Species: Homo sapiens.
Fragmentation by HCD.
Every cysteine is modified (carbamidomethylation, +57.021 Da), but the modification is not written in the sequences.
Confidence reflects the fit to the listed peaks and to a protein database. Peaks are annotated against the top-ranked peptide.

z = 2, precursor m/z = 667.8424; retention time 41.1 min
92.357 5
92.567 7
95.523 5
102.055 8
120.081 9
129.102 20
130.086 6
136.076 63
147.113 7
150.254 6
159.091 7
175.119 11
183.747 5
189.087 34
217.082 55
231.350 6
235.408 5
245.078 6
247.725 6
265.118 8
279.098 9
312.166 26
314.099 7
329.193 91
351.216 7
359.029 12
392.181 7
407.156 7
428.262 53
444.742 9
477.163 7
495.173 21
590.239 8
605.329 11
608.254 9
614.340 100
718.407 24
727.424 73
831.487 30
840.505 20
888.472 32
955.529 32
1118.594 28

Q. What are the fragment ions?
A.
175.119 → y1
329.193 → y3
428.262 → y4
614.340 → y5
727.424 → y6
840.505 → y7
955.529 → y8
1118.594 → y9
217.082 → b2
495.173 → b4
608.254 → b5
312.166 → y3-NH3
477.163 → b4-H2O
590.239 → b5-H2O
189.087 → a2
279.098 → int. YD
392.181 → int. YDL
102.055 → immonium E
136.076 → immonium Y
159.091 → immonium W

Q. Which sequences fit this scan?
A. SEYDLLWVPGR
Conf.: 99%
Close rivals: none close

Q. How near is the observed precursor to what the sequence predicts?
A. m/z calculated: 667.8406. Resulting error: +2.7 ppm.

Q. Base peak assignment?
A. m/z 614.340 represents y5, namely the last 5 residues (WVPGR), charge 1+.